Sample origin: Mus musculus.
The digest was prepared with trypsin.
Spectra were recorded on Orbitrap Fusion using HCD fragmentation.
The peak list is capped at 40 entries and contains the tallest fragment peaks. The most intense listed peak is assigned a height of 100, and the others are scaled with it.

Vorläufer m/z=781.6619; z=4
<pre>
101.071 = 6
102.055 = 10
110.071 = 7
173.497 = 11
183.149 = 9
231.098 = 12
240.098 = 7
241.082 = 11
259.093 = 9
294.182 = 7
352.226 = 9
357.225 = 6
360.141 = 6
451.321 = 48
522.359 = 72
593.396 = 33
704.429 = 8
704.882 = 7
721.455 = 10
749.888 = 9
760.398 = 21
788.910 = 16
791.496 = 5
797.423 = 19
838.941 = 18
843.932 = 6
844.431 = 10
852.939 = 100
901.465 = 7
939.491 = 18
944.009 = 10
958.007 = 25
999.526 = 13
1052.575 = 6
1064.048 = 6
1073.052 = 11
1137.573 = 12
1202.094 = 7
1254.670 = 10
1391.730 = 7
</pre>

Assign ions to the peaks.
mz,ion
101.071,imm Q
102.055,imm E
110.071,imm H
231.098,int TE
241.082,int EE-H2O
259.093,int EE
357.225,b3
360.141,int TEE
451.321,y1
522.359,y2
593.396,y3
704.429,y4-NH3
721.455,y4
760.398,b13++
788.910,b14++
843.932,b15-H2O++
844.431,b15-H2O++ isotope
852.939,b15++
901.465,b16++
939.491,b8
958.007,b17++
999.526,b18-H2O++
1052.575,b9
1064.048,b19-H2O++
1073.052,b19++
1137.573,b20++
1202.094,b21++
1254.670,b11
1391.730,b12

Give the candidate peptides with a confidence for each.
VTRPQELDLTTHQGQPITEEEQAAK(tmtpro)
Confidence in the match: 99%

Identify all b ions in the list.
b3, b8, b9, b11, b12, b13, b14, b15, b16, b17, b19, b20 and b21.

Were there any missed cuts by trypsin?
No missed sites.

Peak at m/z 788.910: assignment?
The ion at m/z 788.910 is b14++, corresponding to the first 14 residues (VTRPQELDLTTHQG), charge 2+.

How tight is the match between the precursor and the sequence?
The calculated m/z is 781.6615, so the error is +0.5 ppm.